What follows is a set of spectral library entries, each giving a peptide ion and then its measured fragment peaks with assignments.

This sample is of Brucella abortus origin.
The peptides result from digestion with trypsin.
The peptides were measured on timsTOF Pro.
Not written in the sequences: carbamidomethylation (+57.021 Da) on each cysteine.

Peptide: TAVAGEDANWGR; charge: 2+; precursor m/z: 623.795
227.461 | 0.019; 228.135 | 0.020 [internal VAG]; 240.097 | 0.040 [internal AGE-H2O];
244.132 | 0.026; 258.109 | 0.043 [internal AGE]; 265.090 | 0.023;
272.162 | 0.300 [b3]; 283.143 | 0.050; 284.126 | 0.019;
298.183 | 0.018; 301.105 | 0.028; 301.152 | 0.020;
303.178 | 0.032; 313.149 | 0.023; 315.198 | 0.083;
315.206 | 0.044 [a4]; 320.097 | 0.024; 327.168 | 0.023;
330.188 | 0.022; 332.159 | 0.020; 343.190 | 0.073;
343.199 | 0.177 [b4]; 349.154 | 0.023; 358.150 | 0.018 [internal NWG];
372.236 | 0.026; 374.129 | 0.022; 383.093 | 0.019;
400.217 | 0.035 [b5]; 401.220 | 0.037; 402.197 | 0.021;
410.173 | 0.024; 412.180 | 0.019; 418.221 | 0.214 [y3];
429.156 | 0.020; 430.196 | 0.041; 443.700 | 0.039 [y8-H2O^2];
444.171 | 0.018; 448.182 | 0.023; 449.598 | 0.031;
450.122 | 0.018; 466.745 | 0.020; 466.759 | 0.030;
469.201 | 0.026; 469.675 | 0.028; 479.718 | 0.020;
488.211 | 0.065; 498.753 | 0.021; 506.236 | 0.026;
514.195 | 0.018; 515.747 | 0.022; 516.769 | 0.021;
525.231 | 0.021; 528.251 | 0.024; 529.278 | 0.023;
532.266 | 0.097 [y4]; 537.728 | 0.050; 541.188 | 0.021;
545.221 | 0.024; 555.221 | 0.019; 559.224 | 0.020;
563.719 | 0.028; 565.759 | 0.022; 566.299 | 0.050;
568.236 | 0.031; 569.271 | 0.031; 573.272 | 0.033 [y11^2];
573.772 | 0.042 [y11^2 isotope]; 585.775 | 0.024; 586.297 | 0.029;
591.215 | 0.031; 595.303 | 0.023; 595.810 | 0.025;
603.300 | 0.273 [y5]; 605.298 | 0.032; 613.287 | 0.018;
614.787 | 0.079 [p-H2O^2]; 618.262 | 0.019; 621.309 | 0.018;
626.280 | 0.021 [b7-H2O]; 644.290 | 0.033 [b7]; 656.219 | 0.022;
718.326 | 0.410 [y6]; 774.433 | 0.029; 806.357 | 0.030;
816.377 | 0.034; 847.372 | 0.256 [y7]; 869.353 | 0.018;
886.377 | 0.111 [y8-H2O]; 904.392 | 0.983 [y8]; 904.396 | 0.066;
930.457 | 0.019; 974.388 | 0.076; 975.428 | 1.000 [y9];
979.408 | 0.021; 1073.495 | 0.303; 1074.497 | 0.551 [y10];
1075.530 | 0.028; 1114.477 | 0.027; 1147.535 | 0.031;
1245.621 | 0.887
Confidence: 99%